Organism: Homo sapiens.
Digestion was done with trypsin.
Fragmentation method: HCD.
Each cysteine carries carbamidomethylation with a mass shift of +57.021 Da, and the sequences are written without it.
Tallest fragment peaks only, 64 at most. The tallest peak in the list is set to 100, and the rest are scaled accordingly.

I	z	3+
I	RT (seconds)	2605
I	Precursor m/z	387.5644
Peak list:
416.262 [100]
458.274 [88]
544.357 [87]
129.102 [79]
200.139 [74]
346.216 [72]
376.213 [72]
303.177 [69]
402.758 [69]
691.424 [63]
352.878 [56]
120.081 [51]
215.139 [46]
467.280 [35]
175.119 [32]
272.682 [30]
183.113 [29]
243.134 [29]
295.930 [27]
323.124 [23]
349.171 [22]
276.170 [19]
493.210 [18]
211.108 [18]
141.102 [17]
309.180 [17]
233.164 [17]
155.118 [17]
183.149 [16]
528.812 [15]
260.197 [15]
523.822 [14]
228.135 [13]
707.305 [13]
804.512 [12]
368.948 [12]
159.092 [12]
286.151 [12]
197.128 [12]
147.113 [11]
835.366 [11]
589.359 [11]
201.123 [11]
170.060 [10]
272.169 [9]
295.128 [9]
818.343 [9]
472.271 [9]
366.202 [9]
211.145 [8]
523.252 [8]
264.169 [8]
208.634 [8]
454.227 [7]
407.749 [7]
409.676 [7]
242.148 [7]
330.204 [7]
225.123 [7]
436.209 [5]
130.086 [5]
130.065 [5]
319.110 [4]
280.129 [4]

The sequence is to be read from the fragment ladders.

The uncharged mass of the precursor at m/z 387.5644 (3+) is 1159.671 Da.

Series: y; read from: C-terminus; start: water plus a proton (19.018):
y1 175.119: +156.101 = R
y2 303.177: +128.058 = Q
y3 416.262: +113.085 = L/I
y4 544.357: +128.095 = K
y5 691.424: +147.067 = F
y6 804.512: +113.088 = L/I
Delta (MH+ - last y): 356.17 = an unassigned stretch

The steps fix {356.17}LFKLQR, where a mass stands for residues that they leave open. L is written for L/I.

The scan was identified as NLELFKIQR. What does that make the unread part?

- NLE: calculated 356.170, observed 356.17
Calculated mass 1159.671 Da; observed 1159.671 Da.

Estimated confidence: 99%
Labelled peaks: 416.262 y3; 458.274 y7-H2O++; 544.357 y4; 200.139 a2; 346.216 y5++; 303.177 y2; 402.758 y6++; 691.424 y5; 120.081 imm(F); 215.139 int(LE-CO); 467.280 y7++; 175.119 y1; 272.682 y4++; 243.134 int(LE); 276.170 int(FK); 211.108 b2-NH3; 523.822 y8++; 228.135 b2; 804.512 y6; 286.151 y2-NH3; 264.169 y4-NH3++; 208.634 y3++; 242.148 int(IQ); 225.123 int(LE-H2O)